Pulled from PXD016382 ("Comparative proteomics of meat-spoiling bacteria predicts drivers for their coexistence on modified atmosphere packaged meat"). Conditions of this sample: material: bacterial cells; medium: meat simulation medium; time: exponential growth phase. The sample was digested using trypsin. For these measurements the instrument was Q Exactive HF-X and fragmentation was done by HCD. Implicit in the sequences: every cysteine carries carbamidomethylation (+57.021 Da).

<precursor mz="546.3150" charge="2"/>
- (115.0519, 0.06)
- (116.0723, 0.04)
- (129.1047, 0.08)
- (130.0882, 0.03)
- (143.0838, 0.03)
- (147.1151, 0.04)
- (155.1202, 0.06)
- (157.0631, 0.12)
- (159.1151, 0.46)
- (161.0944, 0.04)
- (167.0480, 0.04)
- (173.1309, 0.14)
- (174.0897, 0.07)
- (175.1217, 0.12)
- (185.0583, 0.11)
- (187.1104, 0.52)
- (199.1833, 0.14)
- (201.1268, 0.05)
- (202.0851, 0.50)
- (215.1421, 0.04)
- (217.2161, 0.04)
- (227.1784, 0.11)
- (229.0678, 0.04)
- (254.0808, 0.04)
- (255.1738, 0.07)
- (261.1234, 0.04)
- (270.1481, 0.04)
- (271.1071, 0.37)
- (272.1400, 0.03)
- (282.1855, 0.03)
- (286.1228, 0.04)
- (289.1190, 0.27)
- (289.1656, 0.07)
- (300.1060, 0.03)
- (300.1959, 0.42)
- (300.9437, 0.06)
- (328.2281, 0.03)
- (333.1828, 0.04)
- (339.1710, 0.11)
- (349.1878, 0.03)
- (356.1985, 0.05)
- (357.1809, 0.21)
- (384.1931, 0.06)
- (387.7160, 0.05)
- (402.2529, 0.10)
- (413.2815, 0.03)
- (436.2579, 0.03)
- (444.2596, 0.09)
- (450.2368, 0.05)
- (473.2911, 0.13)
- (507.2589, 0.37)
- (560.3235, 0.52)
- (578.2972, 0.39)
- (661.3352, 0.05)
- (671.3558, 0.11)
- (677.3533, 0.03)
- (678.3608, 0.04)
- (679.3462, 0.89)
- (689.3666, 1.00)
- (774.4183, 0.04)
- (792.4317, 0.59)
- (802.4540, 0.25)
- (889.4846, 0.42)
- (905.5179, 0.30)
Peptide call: SVILTAGTSSR [high]
Modified residues: none
Chemical formula: C45H82N14O17
Error: +15.8 ppm
Share of listed intensity explained: 46%
Bonds covered: 8 of 10
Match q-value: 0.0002
Measured neutral mass: 1090.615 Da
Order taken from the database: S1-V2
Fragment ions:
mz,ion
159.12,a2
175.12,y1
187.11,b2
199.18,internal IL-CO
215.14,internal LT
227.18,internal IL
282.19,b3-H2O
300.20,b3
328.23,internal ILT
349.19,y3
387.72,y8-H2O 2+
413.28,b4
444.26,y9-H2O 2+
450.24,y4
507.26,y5
578.30,y6
661.34,y7-H2O
679.35,y7
774.42,y8-H2O
792.43,y8
905.52,y9